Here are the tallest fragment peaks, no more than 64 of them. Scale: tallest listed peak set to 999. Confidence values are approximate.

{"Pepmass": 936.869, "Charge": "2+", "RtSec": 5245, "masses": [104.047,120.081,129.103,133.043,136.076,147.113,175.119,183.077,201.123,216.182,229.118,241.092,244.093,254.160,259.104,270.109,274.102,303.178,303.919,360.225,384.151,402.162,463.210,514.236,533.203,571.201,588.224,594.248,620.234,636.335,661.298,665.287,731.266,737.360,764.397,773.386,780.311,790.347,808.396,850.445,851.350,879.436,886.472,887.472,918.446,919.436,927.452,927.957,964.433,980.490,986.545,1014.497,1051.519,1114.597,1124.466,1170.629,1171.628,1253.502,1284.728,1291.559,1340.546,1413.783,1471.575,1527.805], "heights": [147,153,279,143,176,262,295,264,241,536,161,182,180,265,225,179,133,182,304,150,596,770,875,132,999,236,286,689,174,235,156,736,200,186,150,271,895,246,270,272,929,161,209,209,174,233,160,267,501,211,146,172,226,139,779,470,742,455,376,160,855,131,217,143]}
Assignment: (ac)-TGSNMSEC(cam)LADAMC(cam)QR [near certain, 99%]
Intensity explained: 53%
Measured neutral mass: 1871.723 Da
Order taken from the database: T1-N4
Peak labels: 133.043 imm C(cam), 175.119 y1, 183.077 b2-H2O, 241.092 int. GSN-H2O, 259.104 int. GSN, 270.109 b3-H2O, 303.178 y2, 384.151 b4-H2O, 402.162 b4, 463.210 y3, 533.203 b5, 594.248 y4, 620.234 b6, 665.287 y5, 731.266 b7-H2O, 780.311 y6, 851.350 y7, 964.433 y8, 1124.466 y9, 1253.502 y10, 1340.546 y11, 1471.575 y12

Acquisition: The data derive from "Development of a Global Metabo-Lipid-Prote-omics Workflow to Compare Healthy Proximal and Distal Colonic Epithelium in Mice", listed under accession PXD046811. The sample originates from Mus musculus. Sample conditions: genotype: wild type; health: healthy. The proteins had been digested by trypsin. Acquisition details: instrument Q Exactive HF-X, fragmentation HCD.